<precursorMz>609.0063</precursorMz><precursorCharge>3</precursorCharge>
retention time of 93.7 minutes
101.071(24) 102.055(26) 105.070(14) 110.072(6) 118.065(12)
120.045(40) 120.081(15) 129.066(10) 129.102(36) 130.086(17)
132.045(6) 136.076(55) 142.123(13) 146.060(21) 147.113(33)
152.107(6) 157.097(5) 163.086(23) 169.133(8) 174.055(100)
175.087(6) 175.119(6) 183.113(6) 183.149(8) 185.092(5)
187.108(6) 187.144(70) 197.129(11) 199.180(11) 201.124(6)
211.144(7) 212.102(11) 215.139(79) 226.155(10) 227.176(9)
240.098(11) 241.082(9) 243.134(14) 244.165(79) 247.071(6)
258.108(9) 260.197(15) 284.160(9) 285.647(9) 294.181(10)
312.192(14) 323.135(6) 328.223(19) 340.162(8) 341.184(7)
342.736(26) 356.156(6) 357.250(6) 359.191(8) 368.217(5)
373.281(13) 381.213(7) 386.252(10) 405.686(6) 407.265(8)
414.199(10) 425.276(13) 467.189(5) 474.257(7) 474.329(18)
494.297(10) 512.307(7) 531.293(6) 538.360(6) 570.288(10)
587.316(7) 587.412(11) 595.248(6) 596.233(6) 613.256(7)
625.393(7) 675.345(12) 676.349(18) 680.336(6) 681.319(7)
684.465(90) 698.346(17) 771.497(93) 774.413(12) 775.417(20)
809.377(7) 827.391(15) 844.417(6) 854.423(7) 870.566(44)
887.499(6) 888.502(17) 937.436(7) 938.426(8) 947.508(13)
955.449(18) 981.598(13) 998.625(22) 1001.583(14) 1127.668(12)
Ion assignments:
- 147.113: y1 +K
- 260.197: y2 +L
- 373.281: y3 +L
- 187.144: y3++
- 474.329: y4 +T
- 587.412: y5 +L
- 684.465: y6 +P
- 342.736: y6++
- 771.497: y7 +S
- 386.252: y7++
- 870.566: y8 +V
- 998.625: y9 +Q
- 1127.668: y10 +E
- 215.139: b2 +LT
- 359.191: b4 +SG
- 570.288: b6 +PN
- 698.346: b7 +Q
- 827.391: b8 +E
- 955.449: b9 +Q
- 129.102: y1-H2O
- 130.086: y1-NH3
- 981.598: y9-NH3
- 197.129: b2-H2O
- 284.160: b3-H2O
- 341.184: b4-H2O
- 680.336: b7-H2O
- 681.319: b7-NH3
- 809.377: b8-H2O
- 937.436: b9-H2O
- 938.426: b9-NH3
- 157.097: internal-SP-CO
- 183.149: internal-PL-CO
- 185.092: internal-SP
- 187.108: internal-VS
- 199.180: internal-LL-CO
- 211.144: internal-PL
- 212.102: internal-PN
- 227.176: internal-LL
- 240.098: internal-QE-H2O
- 258.108: internal-QE
- 294.181: internal-PLT-H2O
- 312.192: internal-PLT
- 328.223: internal-LTL
- 340.162: internal-PNQ
- 356.156: internal-SGPN
- 425.276: internal-PLTL
- 538.360: internal-PLTLL
- 101.071: imm Q
- 102.055: imm E
Sequence: LTSGPNQEQVSPLTLLK
Conf.: almost certain, 99%
Also possible: none in contention
Theoretical neutral mass: 1823.9993 Da | Error: -1.2 ppm | Explained intensity: 56% | Bond coverage: 13 of 16 | Species: Homo sapiens | Measured neutral mass: 1823.997 Da | Order not shown by the fragments: L1-T2, S3-G4, P5-N6

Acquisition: The sample was prepared from Homo sapiens. Sample details: extract: depleted plasma, basic reversed-phase peptide fraction; fraction: 4. Fragmentation used: HCD.